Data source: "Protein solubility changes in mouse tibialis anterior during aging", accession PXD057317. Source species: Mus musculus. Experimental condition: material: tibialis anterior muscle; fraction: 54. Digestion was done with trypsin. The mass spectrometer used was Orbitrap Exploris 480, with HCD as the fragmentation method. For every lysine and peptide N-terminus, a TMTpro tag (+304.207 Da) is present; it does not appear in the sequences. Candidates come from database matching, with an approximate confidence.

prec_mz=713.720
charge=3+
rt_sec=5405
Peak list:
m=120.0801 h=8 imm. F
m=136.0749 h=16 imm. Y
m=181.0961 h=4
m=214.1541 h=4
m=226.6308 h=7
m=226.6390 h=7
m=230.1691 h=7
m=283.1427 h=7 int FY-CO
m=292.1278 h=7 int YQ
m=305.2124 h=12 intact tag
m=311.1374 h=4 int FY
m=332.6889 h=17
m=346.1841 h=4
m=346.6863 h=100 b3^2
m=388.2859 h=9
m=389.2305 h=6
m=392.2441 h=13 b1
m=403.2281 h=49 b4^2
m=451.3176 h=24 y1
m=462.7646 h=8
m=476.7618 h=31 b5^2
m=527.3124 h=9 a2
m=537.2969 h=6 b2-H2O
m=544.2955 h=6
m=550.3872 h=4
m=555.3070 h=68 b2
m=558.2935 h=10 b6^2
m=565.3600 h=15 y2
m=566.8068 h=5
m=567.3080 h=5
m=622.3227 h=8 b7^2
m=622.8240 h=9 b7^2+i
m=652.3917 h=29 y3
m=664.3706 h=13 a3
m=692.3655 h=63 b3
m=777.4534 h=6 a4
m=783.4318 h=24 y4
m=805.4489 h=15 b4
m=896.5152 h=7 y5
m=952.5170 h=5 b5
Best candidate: SYHIFYQIMSNK (0.99)
Modified residues: only the fixed ones | Backbone bonds with an ion: 11 of 11 | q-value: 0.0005 | Residues whose order the peaks leave open: none